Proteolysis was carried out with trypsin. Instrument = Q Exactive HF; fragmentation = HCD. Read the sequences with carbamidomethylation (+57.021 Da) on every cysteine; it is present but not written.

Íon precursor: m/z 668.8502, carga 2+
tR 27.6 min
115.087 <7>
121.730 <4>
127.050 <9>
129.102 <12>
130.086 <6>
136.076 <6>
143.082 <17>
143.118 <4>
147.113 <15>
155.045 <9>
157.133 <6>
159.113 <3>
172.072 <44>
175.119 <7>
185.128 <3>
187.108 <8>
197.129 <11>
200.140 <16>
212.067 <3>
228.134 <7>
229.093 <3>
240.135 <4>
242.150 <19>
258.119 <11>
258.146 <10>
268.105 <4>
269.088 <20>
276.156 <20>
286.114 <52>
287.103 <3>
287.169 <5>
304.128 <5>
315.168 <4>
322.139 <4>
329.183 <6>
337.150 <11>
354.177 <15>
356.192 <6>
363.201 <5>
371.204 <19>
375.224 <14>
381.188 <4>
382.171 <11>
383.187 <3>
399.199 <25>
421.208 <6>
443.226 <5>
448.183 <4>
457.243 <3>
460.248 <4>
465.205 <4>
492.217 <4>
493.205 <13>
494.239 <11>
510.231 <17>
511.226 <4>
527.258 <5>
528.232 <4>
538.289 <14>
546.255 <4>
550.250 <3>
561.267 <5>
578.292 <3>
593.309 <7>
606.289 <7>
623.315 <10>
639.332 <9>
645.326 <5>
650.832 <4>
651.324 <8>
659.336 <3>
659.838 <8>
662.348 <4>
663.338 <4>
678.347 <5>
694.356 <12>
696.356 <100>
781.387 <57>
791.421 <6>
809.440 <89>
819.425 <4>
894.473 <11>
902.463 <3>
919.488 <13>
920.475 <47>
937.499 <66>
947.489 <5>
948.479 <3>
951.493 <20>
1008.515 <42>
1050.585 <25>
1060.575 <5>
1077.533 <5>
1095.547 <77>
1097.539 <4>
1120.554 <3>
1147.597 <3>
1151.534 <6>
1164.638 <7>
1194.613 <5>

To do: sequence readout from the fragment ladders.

Precursor m/z 668.8502 at 2+ works out to 1335.686 Da neutral mass.

y ions, from the C-terminus, starting at water plus a proton (19.018):
y1 175.119: +156.101 = R
y3 363.201: +188.082 = a gap that may be S + T (this step gives no order)
y4 494.239: +131.038 = M
y5 593.309: +99.070 = V
y6 694.356: +101.047 = T
y7 781.387: +87.031 = S
y8 894.473: +113.086 = L/I
y9 951.493: +57.020 = G
y10 1008.515: +57.022 = G
y11 1095.547: +87.032 = S
y12 1194.613: +99.066 = V
End of the y ladder to MH+: 142.08 = a gap consistent with A + A

The b ladder begins at 1.007 (a proton) and is read from the N-terminus:
b2 143.082: +142.075 = a gap consistent with A + A
b3 242.150: +99.068 = V
b4 329.183: +87.033 = S
b? 443.226: +114.043 = a gap consistent with N, or G + G

That gives {142.075}VSGGLSTVM{188.082}R; these steps do not settle the rest. L is written for L/I.

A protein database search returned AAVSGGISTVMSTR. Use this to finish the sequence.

142.075 = AA (calculated 142.074)
188.082 = ST (calculated 188.080)
Calculated mass 1335.682 Da; observed 1335.686 Da.

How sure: 99%
Explained peaks: 115.087 (a2); 143.082 (b2); 175.119 (y1); 228.134 (int(GGI)); 240.135 (int(AVS-H2O)); 242.150 (b3); 258.146 (int(AVS)); 315.168 (int(AVSG)); 329.183 (b4); 363.201 (y3); 443.226 (b6); 494.239 (y4); 593.309 (y5); 659.838 (precursor-H2O²⁺); 694.356 (y6); 781.387 (y7); 894.473 (y8); 951.493 (y9); 1008.515 (y10); 1077.533 (y11-H2O); 1095.547 (y11); 1194.613 (y12)
Probably co-isolated: GNNLQIGTYVEK (2+, m/z 668.35): 147.113 (y1); 172.072 (b2); 276.156 (y2); 286.114 (b3); 375.224 (y3); 399.199 (b4); 527.258 (b5); 538.289 (y4); 639.332 (y5); 696.356 (y6); 809.440 (y7); 937.499 (y8); 1050.585 (y9)